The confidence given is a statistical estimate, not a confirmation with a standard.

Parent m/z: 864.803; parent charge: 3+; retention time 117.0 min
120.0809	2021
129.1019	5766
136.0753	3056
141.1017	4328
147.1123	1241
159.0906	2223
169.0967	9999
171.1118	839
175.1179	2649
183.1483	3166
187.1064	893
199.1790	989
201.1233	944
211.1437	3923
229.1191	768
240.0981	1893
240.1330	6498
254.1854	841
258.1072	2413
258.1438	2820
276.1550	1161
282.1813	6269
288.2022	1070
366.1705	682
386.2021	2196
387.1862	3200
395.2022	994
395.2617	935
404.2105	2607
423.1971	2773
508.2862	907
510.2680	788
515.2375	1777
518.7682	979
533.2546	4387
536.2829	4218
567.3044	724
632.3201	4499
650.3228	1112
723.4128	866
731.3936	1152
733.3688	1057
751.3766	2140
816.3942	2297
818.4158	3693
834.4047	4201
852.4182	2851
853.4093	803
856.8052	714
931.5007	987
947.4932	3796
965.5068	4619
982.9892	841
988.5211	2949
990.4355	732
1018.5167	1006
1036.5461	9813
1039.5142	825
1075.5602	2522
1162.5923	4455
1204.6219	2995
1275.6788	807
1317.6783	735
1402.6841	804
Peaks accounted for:
147.11: y1 +K
276.16: y2 +E
404.21: y3 +Q
533.25: y4 +E
632.32: y5 +V
731.39: y6 +V
818.42: y7 +S
931.50: y8 +L
988.52: y9 +G
1075.56: y10 +S
1162.59: y11 +S
1275.68: y12 +I
171.11: b2 +AV
423.20: b4 +DH
536.28: b5 +I
650.32: b6 +N
751.38: b7 +T
852.42: b8 +T
965.51: b9 +I
1036.55: b10 +A
518.77: b10++
567.30: b11++ +P
1204.62: b12 +A
129.10: y1-H2O
386.20: y3-H2O
387.19: y3-NH3
515.24: y4-H2O
733.37: b7-H2O
834.40: b8-H2O
947.49: b9-H2O
1018.52: b10-H2O
510.27: b10-NH3++
258.14: a3
395.20: a4
508.29: a5
141.10: int(AP-CO)
169.10: int(AP)
187.11: int(SV)
201.12: int(IS)
229.12: int(VE)
240.10: int(EQ-H2O)
240.13: int(APA)
258.11: int(EQ)
282.18: int(IAP)
395.26: int(PALI)
Match: AVDHINTTIAPALISSGLSVVEQEK
Reliability: 0.99
Modifications: none; Theoretical neutral mass: 2591.3806 Da; Explained intensity: 81%; Backbone bonds with an ion: 22 of 24; Protein: phosphopyruvate hydratase (ENO2, A0ABI7YLD6); Position in protein: 98-122; Taxon: Felis catus; Observed mass: 2591.387 Da

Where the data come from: The sample was taken from Felis catus. Sample conditions: material: brain tissue; health: healthy. The digesting enzyme was trypsin. The instrument was Q Exactive HF, and the fragmentation method was HCD.